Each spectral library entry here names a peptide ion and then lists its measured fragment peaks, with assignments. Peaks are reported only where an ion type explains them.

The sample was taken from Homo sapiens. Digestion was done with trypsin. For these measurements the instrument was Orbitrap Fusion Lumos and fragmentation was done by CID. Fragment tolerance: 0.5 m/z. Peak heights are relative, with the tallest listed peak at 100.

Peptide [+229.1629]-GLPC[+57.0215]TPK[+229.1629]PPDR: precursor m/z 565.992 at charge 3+
[
938.6 6 [y6];
921.6 3 [y6-NH3];
761.5 100 [b10++];
758.4 7 [b5];
705.5 3 [y10++];
657.5 3 [b4];
649.0 25 [y9++];
607.0 48 [b7++];
560.1 9 [precursor-H2O+++];
520.3 3 [y7++];
484.3 18 [y4];
469.8 15 [y6++];
467.3 7 [y4-NH3];
466.2 2 [y4-H2O];
400.3 20 [b2];
372.3 6 [a2];
287.2 6 [b1];
175.1 9 [y1]
]
Chance of being right: 99%